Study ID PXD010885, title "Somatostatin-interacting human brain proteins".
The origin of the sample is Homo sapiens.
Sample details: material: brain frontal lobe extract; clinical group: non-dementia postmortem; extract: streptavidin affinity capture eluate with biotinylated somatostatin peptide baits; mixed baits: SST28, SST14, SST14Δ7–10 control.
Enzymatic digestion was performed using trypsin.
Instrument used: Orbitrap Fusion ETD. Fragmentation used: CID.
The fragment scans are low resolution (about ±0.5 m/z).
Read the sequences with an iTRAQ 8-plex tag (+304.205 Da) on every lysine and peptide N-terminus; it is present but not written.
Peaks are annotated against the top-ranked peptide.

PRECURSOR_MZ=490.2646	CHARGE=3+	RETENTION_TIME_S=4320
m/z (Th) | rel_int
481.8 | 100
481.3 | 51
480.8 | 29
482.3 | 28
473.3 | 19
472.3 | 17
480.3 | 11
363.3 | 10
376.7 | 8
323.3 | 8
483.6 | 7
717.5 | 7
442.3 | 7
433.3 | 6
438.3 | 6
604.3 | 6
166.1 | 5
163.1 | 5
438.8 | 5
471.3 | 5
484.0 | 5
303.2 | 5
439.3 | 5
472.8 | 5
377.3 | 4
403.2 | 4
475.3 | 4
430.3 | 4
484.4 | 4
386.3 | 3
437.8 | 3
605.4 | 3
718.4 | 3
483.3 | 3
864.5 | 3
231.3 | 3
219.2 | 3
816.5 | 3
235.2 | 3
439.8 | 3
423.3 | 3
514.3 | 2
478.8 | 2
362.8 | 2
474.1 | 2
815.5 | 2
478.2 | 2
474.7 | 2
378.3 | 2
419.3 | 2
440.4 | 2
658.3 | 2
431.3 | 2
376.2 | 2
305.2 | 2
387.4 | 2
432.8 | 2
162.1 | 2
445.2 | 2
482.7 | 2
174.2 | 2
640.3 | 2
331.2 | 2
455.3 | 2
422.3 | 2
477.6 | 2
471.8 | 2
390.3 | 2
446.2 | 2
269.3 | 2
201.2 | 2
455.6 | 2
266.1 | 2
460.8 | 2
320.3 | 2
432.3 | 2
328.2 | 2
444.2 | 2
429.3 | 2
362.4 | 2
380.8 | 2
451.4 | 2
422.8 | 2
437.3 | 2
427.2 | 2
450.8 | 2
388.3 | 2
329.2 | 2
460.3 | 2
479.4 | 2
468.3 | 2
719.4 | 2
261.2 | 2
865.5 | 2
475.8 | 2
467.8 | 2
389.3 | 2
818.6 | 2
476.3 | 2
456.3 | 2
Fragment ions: 376.2 y3 | 475.3 y4 | 717.5 y6 | 864.5 y7 | 442.3 b1 | 376.7 b3++ | 718.4 y6 isotope
ID: HYFIEVNSR (confidence 90%)
Modified residues: only the fixed ones
Elemental formula: C60[13C]7H101N18[15N]O18
Precursor mass error: -3.9 ppm
Explained intensity: 7%
Source protein: Pyruvate carboxylase, mitochondrial (PC, P11498)
Protein positions: 320-328
Organism: Homo sapiens